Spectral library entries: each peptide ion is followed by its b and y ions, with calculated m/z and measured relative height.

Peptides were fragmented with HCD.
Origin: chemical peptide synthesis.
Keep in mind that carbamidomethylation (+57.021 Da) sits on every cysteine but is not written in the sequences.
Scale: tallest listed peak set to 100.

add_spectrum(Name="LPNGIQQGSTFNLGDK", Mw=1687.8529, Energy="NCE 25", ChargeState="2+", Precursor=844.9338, peakList=[(147.113, 7, "y1"), (211.144, 7, "b2"), (262.140, 4, "y2"), (319.161, 19, "y3"), (325.187, 4, "b3"), (382.208, 14, "b4"), (432.245, 9, "y4"), (495.293, 19, "b5"), (546.288, 7, "y5"), (597.791, 3, "y11++"), (623.351, 13, "b6"), (693.357, 4, "y6"), (739.865, 12, "y14++"), (751.410, 10, "b7"), (788.392, 100, "y15++"), (794.404, 6, "y7"), (808.431, 3, "b8"), (881.436, 6, "y8"), (895.463, 3, "b9"), (938.458, 29, "y9"), (996.511, 3, "b10"), (1066.516, 19, "y10"), (1143.579, 4, "b11"), (1194.575, 32, "y11"), (1257.622, 6, "b12"), (1307.659, 4, "y12"), (1364.680, 14, "y13"), (1370.706, 7, "b13"), (1427.728, 1, "b14"), (1478.723, 14, "y14"), (1542.755, 7, "b15")])

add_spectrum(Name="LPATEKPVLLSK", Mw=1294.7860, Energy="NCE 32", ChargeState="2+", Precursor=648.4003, peakList=[(147.113, 8, "y1"), (211.144, 13, "b2"), (234.145, 24, "y2"), (282.181, 5, "b3"), (347.229, 9, "y3"), (383.229, 3, "b4"), (418.747, 1, "b8++"), (460.313, 4, "y4"), (475.289, 2, "b9++"), (507.813, 9, "y9++"), (512.271, 3, "b5"), (543.332, 12, "y10++"), (591.858, 100, "y11++"), (640.366, 6, "b6"), (656.434, 22, "y6"), (784.529, 11, "y7"), (836.488, 5, "b8"), (913.572, 8, "y8"), (949.572, 11, "b9"), (1014.619, 17, "y9"), (1062.656, 7, "b10"), (1085.656, 23, "y10"), (1182.709, 6, "y11")])

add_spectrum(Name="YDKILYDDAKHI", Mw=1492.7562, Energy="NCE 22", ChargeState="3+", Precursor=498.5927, peakList=[(132.102, 100, "y1"), (234.650, 28, "y4++"), (269.161, 11, "y2"), (279.098, 25, "b2"), (292.164, 28, "y5++"), (317.184, 2, "b5++"), (349.677, 13, "y6++"), (398.716, 6, "b6++"), (407.193, 6, "b3"), (431.209, 20, "y7++"), (456.229, 14, "b7++"), (468.293, 7, "y4"), (487.751, 25, "y8++"), (513.743, 10, "b8++"), (520.277, 14, "b4"), (544.293, 23, "y9++"), (583.320, 24, "y5"), (608.340, 51, "y10++"), (613.309, 1, "b10++"), (633.361, 21, "b5"), (665.854, 45, "y11++"), (681.838, 28, "b11++"), (698.347, 22, "y6"), (796.424, 5, "b6"), (861.410, 8, "y7"), (911.451, 4, "b7"), (974.494, 2, "y8"), (1026.478, 6, "b8"), (1097.515, 1, "b9")])

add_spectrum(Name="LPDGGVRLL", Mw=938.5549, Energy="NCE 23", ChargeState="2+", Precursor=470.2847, peakList=[(132.102, 1, "y1"), (211.144, 5, "b2"), (326.171, 4, "b3"), (401.287, 1, "y3"), (404.737, 11, "b8++"), (413.743, 100, "y8++"), (557.377, 2, "y5"), (614.398, 10, "y6"), (729.425, 18, "y7"), (808.468, 1, "b8"), (826.478, 9, "y8")])

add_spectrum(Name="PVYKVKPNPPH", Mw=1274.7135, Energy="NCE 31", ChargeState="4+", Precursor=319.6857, peakList=[(156.077, 94, "y1"), (175.595, 21, "y3++"), (197.128, 40, "b2"), (244.647, 2, "b4++"), (253.130, 60, "y2"), (281.143, 8, "y5++"), (294.181, 3, "b5++"), (345.190, 14, "y6++"), (350.182, 100, "y3"), (358.229, 8, "b6++"), (360.192, 12, "b3"), (360.538, 5, "y9+++"), (393.561, 4, "y10+++"), (394.724, 5, "y7++"), (406.755, 10, "b7++"), (458.772, 15, "y8++"), (463.777, 1, "b8++"), (464.225, 4, "y4"), (488.287, 7, "b4"), (540.303, 7, "y9++"), (561.278, 22, "y5"), (587.355, 7, "b5"), (689.373, 6, "y6"), (715.450, 6, "b6"), (788.441, 6, "y7")])

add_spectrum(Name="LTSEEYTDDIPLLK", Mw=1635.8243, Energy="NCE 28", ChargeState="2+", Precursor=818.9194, peakList=[(147.113, 11, "y1"), (215.139, 29, "b2"), (260.197, 12, "y2"), (302.171, 2, "b3"), (373.281, 4, "y3"), (431.214, 9, "b4"), (470.334, 100, "y4"), (539.295, 1, "y9++"), (560.256, 11, "b5"), (583.418, 16, "y5"), (603.816, 1, "y10++"), (698.445, 9, "y6"), (711.854, 3, "y12++"), (723.320, 5, "b6"), (762.377, 3, "y13++"), (813.472, 20, "y7"), (824.367, 1, "b7"), (914.519, 44, "y8"), (1054.421, 6, "b9"), (1077.583, 42, "y9"), (1167.505, 4, "b10"), (1206.625, 24, "y10"), (1335.668, 8, "y11"), (1422.700, 24, "y12"), (1523.748, 3, "y13")])

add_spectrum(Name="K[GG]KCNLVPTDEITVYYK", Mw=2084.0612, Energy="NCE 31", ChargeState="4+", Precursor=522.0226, peakList=[(147.113, 19, "y1"), (286.658, 3, "y4++"), (310.176, 27, "y2"), (337.181, 7, "y5++"), (371.240, 3, "b2"), (379.703, 19, "b5++"), (393.723, 5, "y6++"), (429.237, 21, "b6++"), (473.239, 51, "y3"), (477.763, 3, "b7++"), (572.308, 33, "y4"), (585.800, 13, "b9++"), (614.808, 14, "y10++"), (645.314, 5, "b4"), (650.322, 32, "b10++"), (673.356, 100, "y5"), (706.864, 3, "b11++"), (758.398, 23, "b5"), (786.440, 17, "y6"), (857.466, 80, "b6"), (915.482, 6, "y7"), (1030.509, 6, "y8"), (1131.557, 2, "y9")])

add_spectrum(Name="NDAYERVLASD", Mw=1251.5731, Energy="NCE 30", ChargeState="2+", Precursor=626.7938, peakList=[(134.045, 27, "y1"), (221.077, 94, "y2"), (230.077, 100, "b2"), (292.114, 18, "y3"), (301.114, 72, "b3"), (375.164, 24, "b6++"), (424.698, 8, "b7++"), (660.367, 24, "y6"), (749.321, 18, "b6"), (789.410, 52, "y7"), (848.390, 34, "b7"), (952.473, 86, "y8"), (961.474, 54, "b8"), (1023.511, 75, "y9"), (1032.511, 51, "b9")])

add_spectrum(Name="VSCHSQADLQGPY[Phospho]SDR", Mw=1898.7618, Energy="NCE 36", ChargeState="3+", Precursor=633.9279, peakList=[(175.119, 27, "y1"), (187.108, 4, "b2"), (290.146, 4, "y2"), (350.148, 1, "b6++"), (359.134, 87, "y5++"), (377.178, 14, "y3"), (387.645, 57, "y6++"), (443.180, 18, "b8++"), (451.674, 1, "y7++"), (484.197, 9, "b4"), (571.229, 10, "b5"), (620.208, 24, "y4"), (717.260, 47, "y5"), (770.325, 12, "b7"), (774.282, 100, "y6"), (885.352, 82, "b8"), (998.436, 13, "b9"), (1015.424, 3, "y8"), (1126.495, 3, "b10"), (1130.451, 1, "y9")])

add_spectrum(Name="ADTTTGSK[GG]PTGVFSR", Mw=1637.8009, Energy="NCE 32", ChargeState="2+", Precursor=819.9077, peakList=[(175.119, 4, "y1"), (187.071, 5, "b2"), (262.151, 3, "y2"), (288.119, 8, "b3"), (389.167, 2, "b4"), (409.219, 11, "y3"), (490.214, 1, "b5"), (503.277, 2, "y8++"), (508.288, 3, "y4"), (547.236, 1, "b6"), (565.309, 6, "y5"), (625.828, 4, "y11++"), (634.268, 1, "b7"), (666.357, 5, "y6"), (676.352, 3, "y12++"), (726.876, 1, "y13++"), (763.410, 100, "y7"), (876.406, 3, "b8"), (1005.548, 15, "y8"), (1092.580, 18, "y9"), (1149.601, 47, "y10"), (1250.649, 24, "y11"), (1351.696, 6, "y12")])

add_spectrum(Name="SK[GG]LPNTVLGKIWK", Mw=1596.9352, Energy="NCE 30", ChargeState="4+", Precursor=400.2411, peakList=[(147.113, 40, "y1"), (316.200, 11, "y5++"), (330.177, 87, "b2"), (333.192, 58, "y2"), (372.742, 26, "y6++"), (385.901, 54, "y10+++"), (443.261, 48, "b3"), (446.276, 33, "y3"), (472.800, 17, "y8++"), (529.821, 27, "y9++"), (578.348, 46, "y10++"), (631.393, 74, "y5"), (633.382, 11, "b11++"), (744.477, 100, "y6"), (843.545, 16, "y7"), (944.593, 22, "y8"), (1058.636, 21, "y9")])

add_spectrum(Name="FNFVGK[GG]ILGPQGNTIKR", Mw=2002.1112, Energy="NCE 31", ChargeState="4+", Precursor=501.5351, peakList=[(175.119, 8, "y1"), (259.176, 1, "y4++"), (262.119, 39, "b2"), (303.214, 4, "y2"), (305.179, 11, "y8+++"), (316.198, 2, "y5++"), (324.186, 2, "y9+++"), (344.709, 3, "y6++"), (361.880, 2, "y10+++"), (404.211, 1, "b6++"), (408.738, 5, "y7++"), (409.187, 19, "b3"), (416.298, 4, "y3"), (457.264, 54, "y8++"), (480.288, 4, "y12+++"), (485.775, 100, "y9++"), (499.295, 4, "y13+++"), (508.255, 4, "b4"), (517.346, 4, "y4"), (532.318, 5, "y14+++"), (542.317, 50, "y10++"), (581.341, 3, "y15+++"), (598.859, 19, "y11++"), (631.389, 6, "y5"), (688.410, 30, "y6"), (719.928, 5, "y12++"), (748.439, 28, "y13++"), (797.973, 9, "y14++"), (807.415, 8, "b6"), (816.469, 16, "y7"), (913.521, 6, "y8"), (920.499, 6, "b7"), (970.543, 11, "y9"), (1083.627, 6, "y10")])

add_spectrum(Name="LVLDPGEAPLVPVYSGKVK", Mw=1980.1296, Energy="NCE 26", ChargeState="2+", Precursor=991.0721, peakList=[(213.160, 12, "b2"), (326.244, 2, "b3"), (431.298, 1, "y4"), (441.271, 13, "b4"), (518.330, 2, "y5"), (681.393, 3, "y6"), (724.388, 10, "b7"), (770.940, 100, "y15++"), (795.425, 24, "b8"), (828.454, 15, "y16++"), (877.514, 40, "y8"), (884.996, 14, "y17++"), (892.477, 2, "b9"), (918.019, 2, "b18++"), (976.583, 3, "y9"), (1005.562, 2, "b10"), (1104.630, 12, "b11"), (1186.719, 36, "y11"), (1257.757, 15, "y12"), (1443.821, 2, "y14"), (1540.873, 13, "y15"), (1655.900, 1, "y16")])

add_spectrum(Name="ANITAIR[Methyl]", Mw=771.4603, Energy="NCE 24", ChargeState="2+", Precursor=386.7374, peakList=[(186.087, 66, "b2"), (189.135, 9, "y1"), (294.197, 5, "y5++"), (299.171, 6, "b3"), (302.219, 8, "y2"), (373.256, 55, "y3"), (400.219, 2, "b4"), (474.303, 100, "y4"), (587.388, 57, "y5"), (701.430, 4, "y6")])